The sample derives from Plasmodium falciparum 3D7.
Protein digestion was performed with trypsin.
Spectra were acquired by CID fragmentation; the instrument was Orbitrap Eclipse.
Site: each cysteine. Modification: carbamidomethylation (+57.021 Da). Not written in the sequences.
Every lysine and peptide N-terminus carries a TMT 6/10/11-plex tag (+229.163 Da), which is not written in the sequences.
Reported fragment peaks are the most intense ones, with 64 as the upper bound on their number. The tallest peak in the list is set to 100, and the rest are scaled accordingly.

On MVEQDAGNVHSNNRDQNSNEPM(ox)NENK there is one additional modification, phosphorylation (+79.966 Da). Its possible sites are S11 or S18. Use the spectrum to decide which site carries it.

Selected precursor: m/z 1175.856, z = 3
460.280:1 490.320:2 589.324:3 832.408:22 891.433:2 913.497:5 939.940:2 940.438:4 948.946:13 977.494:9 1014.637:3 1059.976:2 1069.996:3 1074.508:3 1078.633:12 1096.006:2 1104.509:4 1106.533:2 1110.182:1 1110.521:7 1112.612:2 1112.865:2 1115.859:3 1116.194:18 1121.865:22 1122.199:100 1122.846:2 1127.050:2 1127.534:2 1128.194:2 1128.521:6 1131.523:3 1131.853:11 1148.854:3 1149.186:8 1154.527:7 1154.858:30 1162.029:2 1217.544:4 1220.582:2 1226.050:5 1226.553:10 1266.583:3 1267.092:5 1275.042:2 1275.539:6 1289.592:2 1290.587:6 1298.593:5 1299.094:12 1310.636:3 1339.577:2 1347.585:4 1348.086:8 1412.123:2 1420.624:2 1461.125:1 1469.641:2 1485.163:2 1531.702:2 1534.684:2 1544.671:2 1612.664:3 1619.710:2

site: S18 | peptide: MVEQDAGNVHSNNRDQNS(ph)NEPM(ox)NENK. S18 accounts for b14++ at 891.433, b15++ at 948.946 and b17++ at 1069.996, which S11 cannot do.

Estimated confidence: 98%
Assignments: b2 = 460.280, y2 = 490.320, b3 = 589.324, b5 = 832.408, b14++ = 891.433, y6-CH4SO = 913.497, b15-H2O++ = 939.940, b15-NH3++ = 940.438, b15++ = 948.946, y6 = 977.494, b17++ = 1069.996, b8 = 1074.508, b18-H3PO4++ = 1104.509, y7 = 1106.533, parent-CH4SO+++ = 1154.527, y8 = 1220.582, b20-H3PO4++ = 1226.050, b20-H3PO4++ M+1 = 1226.553, b20++ = 1275.042, b20++ M+1 = 1275.539, y9-H3PO4 = 1289.592, y21-H3PO4++ = 1298.593, y21-H3PO4++ M+1 = 1299.094, b10 = 1310.636, y21++ = 1347.585, b22-H3PO4++ = 1348.086, b24-H3PO4++ = 1469.641, y11-H3PO4 = 1531.702, y11-NH3 = 1612.664